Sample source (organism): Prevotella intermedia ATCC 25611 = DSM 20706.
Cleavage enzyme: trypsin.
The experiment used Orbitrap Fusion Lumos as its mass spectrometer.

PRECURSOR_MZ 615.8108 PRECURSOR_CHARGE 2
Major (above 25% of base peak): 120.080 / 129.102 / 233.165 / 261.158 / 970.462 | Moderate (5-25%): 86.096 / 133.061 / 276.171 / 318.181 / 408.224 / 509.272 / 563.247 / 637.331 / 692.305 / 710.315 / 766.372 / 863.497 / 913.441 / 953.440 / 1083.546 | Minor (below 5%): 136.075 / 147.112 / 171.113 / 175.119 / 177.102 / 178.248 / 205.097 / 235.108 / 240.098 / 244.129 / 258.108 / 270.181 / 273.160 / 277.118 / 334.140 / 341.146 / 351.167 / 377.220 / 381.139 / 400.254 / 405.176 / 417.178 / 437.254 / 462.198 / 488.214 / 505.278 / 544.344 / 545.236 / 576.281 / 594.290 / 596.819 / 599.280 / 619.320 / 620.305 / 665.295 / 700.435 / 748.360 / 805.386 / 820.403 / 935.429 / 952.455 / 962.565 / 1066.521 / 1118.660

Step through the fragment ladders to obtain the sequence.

The precursor is at m/z 615.8108, its charge is 2+, and its neutral mass is 1229.607 Da.

y ladder, read from the C-terminal end, beginning with water plus a proton (19.018):
y1 133.061: +114.043 = N
y3 408.224: +275.163 = a gap consistent with F + K
y4 509.272: +101.048 = T
y5 637.331: +128.059 = Q
y6 766.372: +129.041 = E
y7 913.441: +147.069 = F
y9 1083.546: +170.105 = a gap consistent with A + V, or G + L/I
Difference between MH+ and the last y ion: 147.07 = F

b series, read from the N-terminus, beginning at a proton (1.007):
b2 261.158: +260.151 = a gap consistent with F + L/I
b3 318.181: +57.023 = G
b5 594.290: +276.109 = a gap consistent with E + F
b ion 970.462: +376.172 = an open gap
From the end of the b ladder to the whole peptide (MH+, less water): 242.14 = a gap consistent with E + L/I, or K + N

Joining the ladders at b 261.158 and y 1083.546: 113.08 = L/I
Joining the ladders at b 970.462 and y 408.224: 147.06 = F
Joining the ladders at b 970.462 and y 133.061: 128.10 = K

The matched peptide reads FLGFEQTFKN and has a calculated mass of 1229.608 Da. The mass differences alone cannot distinguish L from I.

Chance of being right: 99%
Assigned peaks: y1 = 133.061 | y3 = 408.224 | y4 = 509.272 | y5 = 637.331 | y6 = 766.372 | y7 = 913.441 | y9 = 1083.546 | b2 = 261.158 | b3 = 318.181 | b5 = 594.290 | b8 = 970.462 | y2-NH3 = 244.129 | y5-H2O = 619.320 | y5-NH3 = 620.305 | y6-H2O = 748.360 | y9-NH3 = 1066.521 | b5-H2O = 576.281 | b7-H2O = 805.386 | b8-H2O = 952.455 | b8-NH3 = 953.440 | a2 = 233.165 | internal LG = 171.113 | internal GF-CO = 177.102 | internal GF = 205.097 | internal EQ-H2O = 240.098 | internal EQ = 258.108 | internal FK = 276.171 | internal FE = 277.118 | internal GFE = 334.140 | internal TFK = 377.220 | internal FEQ = 405.176 | internal GFEQ = 462.198 | internal QTFK = 505.278 | Imm-L/I = 86.096 | Imm-F = 120.080